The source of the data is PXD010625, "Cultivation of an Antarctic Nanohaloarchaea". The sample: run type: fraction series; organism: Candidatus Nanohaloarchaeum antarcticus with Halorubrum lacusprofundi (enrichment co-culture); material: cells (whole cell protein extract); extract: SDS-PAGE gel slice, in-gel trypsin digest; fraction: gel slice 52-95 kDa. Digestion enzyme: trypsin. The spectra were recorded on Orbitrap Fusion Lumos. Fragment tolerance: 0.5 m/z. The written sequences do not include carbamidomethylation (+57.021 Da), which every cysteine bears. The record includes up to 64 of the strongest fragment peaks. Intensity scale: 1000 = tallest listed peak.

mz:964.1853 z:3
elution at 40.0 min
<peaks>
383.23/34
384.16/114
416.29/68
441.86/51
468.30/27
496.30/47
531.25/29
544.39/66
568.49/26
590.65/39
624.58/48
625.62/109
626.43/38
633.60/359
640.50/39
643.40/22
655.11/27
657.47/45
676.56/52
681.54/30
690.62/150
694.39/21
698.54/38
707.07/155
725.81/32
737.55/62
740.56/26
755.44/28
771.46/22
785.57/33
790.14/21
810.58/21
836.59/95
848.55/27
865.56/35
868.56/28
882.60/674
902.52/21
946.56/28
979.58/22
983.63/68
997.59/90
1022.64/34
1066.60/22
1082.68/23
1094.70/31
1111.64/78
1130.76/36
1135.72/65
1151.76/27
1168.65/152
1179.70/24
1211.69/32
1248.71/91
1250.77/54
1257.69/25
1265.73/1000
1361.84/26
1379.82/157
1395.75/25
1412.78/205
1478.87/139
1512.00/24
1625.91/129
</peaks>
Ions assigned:
| m/z | ion |
|---|---|
| 383.23 | b4 |
| 416.29 | y4 |
| 441.86 | y8^2 |
| 468.30 | a5 |
| 496.30 | b5 |
| 544.39 | y5 |
| 568.49 | b11^2 |
| 633.60 | y12^2 |
| 640.50 | y6-NH3 |
| 657.47 | y6 |
| 690.62 | b13^2 |
| 707.07 | y13^2 |
| 737.55 | b7 |
| 785.57 | y7 |
| 836.59 | b8 |
| 865.56 | y8-NH3 |
| 882.60 | y8 |
| 979.58 | y9-H2O |
| 997.59 | y9 |
| 1022.64 | b10 |
| 1094.70 | y10-NH3 |
| 1111.64 | y10 |
| 1135.72 | b11 |
| 1168.65 | y11 |
| 1248.71 | y12-NH3 |
| 1250.77 | b12 |
| 1265.73 | y12 |
| 1379.82 | b13 |
| 1395.75 | y13-NH3 |
| 1412.78 | y13 |
| 1478.87 | b14 |
| 1625.91 | b15 |
Interpretation: APVDIKLVEGLDEVFPGNDPQLQGALR
Match probability: 0.99
Modifications: none
Calculated mass: 2889.5236 Da
Bond coverage: 18 of 26
Residues the ladder does not order: A1-D4, K6-L7, E9-G10, G24-R27